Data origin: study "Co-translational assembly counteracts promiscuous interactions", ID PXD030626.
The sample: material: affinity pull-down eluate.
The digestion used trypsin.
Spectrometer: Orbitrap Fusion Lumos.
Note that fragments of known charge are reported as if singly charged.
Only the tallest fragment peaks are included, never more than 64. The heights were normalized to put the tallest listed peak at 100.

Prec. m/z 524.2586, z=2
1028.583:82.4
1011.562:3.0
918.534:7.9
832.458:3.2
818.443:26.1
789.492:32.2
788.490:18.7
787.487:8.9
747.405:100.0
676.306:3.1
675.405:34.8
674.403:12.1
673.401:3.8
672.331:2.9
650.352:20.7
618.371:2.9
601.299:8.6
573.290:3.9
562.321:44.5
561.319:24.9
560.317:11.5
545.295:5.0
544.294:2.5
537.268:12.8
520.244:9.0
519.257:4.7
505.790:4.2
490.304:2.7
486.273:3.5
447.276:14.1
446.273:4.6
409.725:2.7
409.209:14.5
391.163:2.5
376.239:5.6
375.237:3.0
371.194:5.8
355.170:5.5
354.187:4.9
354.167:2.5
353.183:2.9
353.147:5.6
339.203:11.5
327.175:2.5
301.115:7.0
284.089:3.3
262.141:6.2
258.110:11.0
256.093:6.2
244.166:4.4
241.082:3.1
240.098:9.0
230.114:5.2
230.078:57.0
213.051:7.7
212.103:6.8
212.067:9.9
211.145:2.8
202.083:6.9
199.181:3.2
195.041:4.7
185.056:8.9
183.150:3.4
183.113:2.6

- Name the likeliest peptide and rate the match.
  DNAPLQFDK [99%]

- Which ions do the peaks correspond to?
  * 262.141 = y2
* 409.209 = y3
* 537.268 = y4
* 650.352 = y5
* 747.405 = y6
* 818.443 = y7
* 409.725 = y7(2+)
* 230.078 = b2
* 301.115 = b3
* 519.257 = y4-H2O
* 520.244 = y4-NH3
* 212.067 = b2-H2O
* 213.051 = b2-NH3
* 284.089 = b3-NH3
* 202.083 = a2
* 339.203 = int. PLQ
* 391.163 = int. QFD
* 486.273 = int. PLQF
* 601.299 = int. PLQFD

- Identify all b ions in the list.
  b2 and b3.

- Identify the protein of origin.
  DNA-directed RNA polymerase I subunit RPA34 (RPA34, P47006), residues 127 to 135.

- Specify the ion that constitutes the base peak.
  That's y6 at m/z 747.405, in other words the last 6 residues (PLQFDK), charge 1+.

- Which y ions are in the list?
  y2, y3, y4, y5, y6 and y7.